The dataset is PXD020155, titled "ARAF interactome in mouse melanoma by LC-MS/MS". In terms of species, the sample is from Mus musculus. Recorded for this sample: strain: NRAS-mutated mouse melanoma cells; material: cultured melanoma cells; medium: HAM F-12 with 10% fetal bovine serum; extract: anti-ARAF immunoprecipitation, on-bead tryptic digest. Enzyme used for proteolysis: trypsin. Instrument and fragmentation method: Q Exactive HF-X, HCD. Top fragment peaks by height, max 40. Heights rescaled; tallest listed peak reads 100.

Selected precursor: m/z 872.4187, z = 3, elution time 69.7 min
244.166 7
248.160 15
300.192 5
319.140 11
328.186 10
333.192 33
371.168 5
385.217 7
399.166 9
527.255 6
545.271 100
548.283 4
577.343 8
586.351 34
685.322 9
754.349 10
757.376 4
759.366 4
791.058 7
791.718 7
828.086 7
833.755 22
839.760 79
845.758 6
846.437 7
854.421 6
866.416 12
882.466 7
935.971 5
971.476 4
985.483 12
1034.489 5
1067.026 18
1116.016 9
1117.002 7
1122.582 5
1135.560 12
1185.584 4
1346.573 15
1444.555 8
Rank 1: GLERNDS[Phospho]WGSFDLRAAIVYHTK
Match probability: 85%
Other contenders: n/a
Modifications: phosphorylation on S7
Elemental formula: C113H172N33O37P
Calculated mass: 2614.2330 Da
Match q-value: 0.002
From protein: FMR1-interacting protein NUFIP2 (Nufip2, Q5F2E7)
Location: 643-664
Taxon: Mus musculus
Measured neutral mass: 2614.234 Da
Order taken from the database: G1-D6, W8-D12, L13-V18, T21-K22
Peak labels: 248.160 (y_2+); 385.217 (y_3+); 548.283 (y_4+); 586.351 (y_10++); 882.466 (y_15++); 685.322 (b_6+); 1444.555 (b_12+); 1034.489 (b_18++); 1116.016 (b_19++); 577.343 (y_10-H2O++); 754.349 (b_7-H3PO4+); 1346.573 (b_12-H3PO4+); 935.971 (b_17-H3PO4++); 1067.026 (b_19-H3PO4++); 1135.560 (b_20-H3PO4++); 839.760 (p-H3PO4+++); 866.416 (p-H2O+++)